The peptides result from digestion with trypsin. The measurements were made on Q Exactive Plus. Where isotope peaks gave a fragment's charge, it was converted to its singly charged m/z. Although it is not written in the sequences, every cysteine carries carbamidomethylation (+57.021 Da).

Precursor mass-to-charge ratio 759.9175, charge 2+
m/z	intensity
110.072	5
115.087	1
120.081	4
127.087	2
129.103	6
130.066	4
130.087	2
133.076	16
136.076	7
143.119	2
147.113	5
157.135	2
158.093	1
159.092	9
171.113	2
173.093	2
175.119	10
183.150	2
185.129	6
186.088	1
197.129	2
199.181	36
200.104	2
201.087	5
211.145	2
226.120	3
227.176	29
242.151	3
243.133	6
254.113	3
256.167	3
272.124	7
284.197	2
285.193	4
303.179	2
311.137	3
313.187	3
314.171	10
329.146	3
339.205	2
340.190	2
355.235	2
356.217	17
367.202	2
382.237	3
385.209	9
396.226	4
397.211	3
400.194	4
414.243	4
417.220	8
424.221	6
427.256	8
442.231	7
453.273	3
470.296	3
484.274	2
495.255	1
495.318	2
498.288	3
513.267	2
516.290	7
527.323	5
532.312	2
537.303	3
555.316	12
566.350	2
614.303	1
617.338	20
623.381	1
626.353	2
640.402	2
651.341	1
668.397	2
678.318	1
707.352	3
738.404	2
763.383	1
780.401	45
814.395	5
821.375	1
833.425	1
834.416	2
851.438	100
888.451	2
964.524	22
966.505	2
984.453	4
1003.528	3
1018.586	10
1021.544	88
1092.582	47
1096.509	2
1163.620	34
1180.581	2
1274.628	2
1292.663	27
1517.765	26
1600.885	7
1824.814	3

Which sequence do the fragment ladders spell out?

The neutral mass is 1517.820 Da for the 2+ precursor at m/z 759.9175.

For the y series, read from the C-terminus and start from water plus a proton (19.018):
y1 175.119: +156.101 = R
y2 303.179: +128.060 = Q
y3 417.220: +114.041 = N
y4 516.290: +99.070 = V
y5 617.338: +101.048 = T
y6 780.401: +163.063 = Y
y7 851.438: +71.037 = A
y8 964.524: +113.086 = L/I
y9 1021.544: +57.020 = G
y10 1092.582: +71.038 = A
y11 1163.620: +71.038 = A
y12 1292.663: +129.043 = E
Gap between the last y ion and the whole peptide (MH+): 226.16 = tentatively L/I + L/I

The b ladder begins at 1.007 (a proton) and is read from the N-terminus:
b2 227.176: +226.169 = tentatively L/I + L/I
b3 356.217: +129.041 = E
b4 427.256: +71.039 = A
b5 498.288: +71.032 = A
b6 555.316: +57.028 = G
b7 668.397: +113.081 = L/I

That gives <226.169>EAAGLAYTVNQR; these steps do not settle the rest. I and L are not distinguished.

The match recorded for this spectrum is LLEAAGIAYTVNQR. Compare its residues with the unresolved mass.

LL weighs 226.168, for the gap of 226.169.
Calculated mass 1517.820 Da; observed 1517.820 Da.

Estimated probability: 99%
Marked peaks: Imm-Y at 136.076; internal GI-CO at 143.119; internal IA-CO at 157.135; y1-NH3 at 158.093; internal GI at 171.113; internal EA-CO at 173.093; y1 at 175.119; internal IA at 185.129; a2 at 199.181; internal AAG at 200.104; internal EA at 201.087; b2 at 227.176; internal AGI at 242.151; internal LE at 243.133; internal EAA-H2O at 254.113; internal EAA at 272.124; y2 at 303.179; internal AAGI at 313.187; internal LEA at 314.171; internal EAAG at 329.146; b3 at 356.217; internal LEAA at 385.209; y3-NH3 at 400.194; y3 at 417.220; b4 at 427.256; a5 at 470.296; b5 at 498.288; y4 at 516.290; a6 at 527.323; b6-H2O at 537.303; b6 at 555.316; y5 at 617.338; a7 at 640.402; b7 at 668.397; y6 at 780.401; y7-H2O at 833.425; y7-NH3 at 834.416; y7 at 851.438; y8 at 964.524; y9 at 1021.544; y10 at 1092.582; y11 at 1163.620; y12 at 1292.663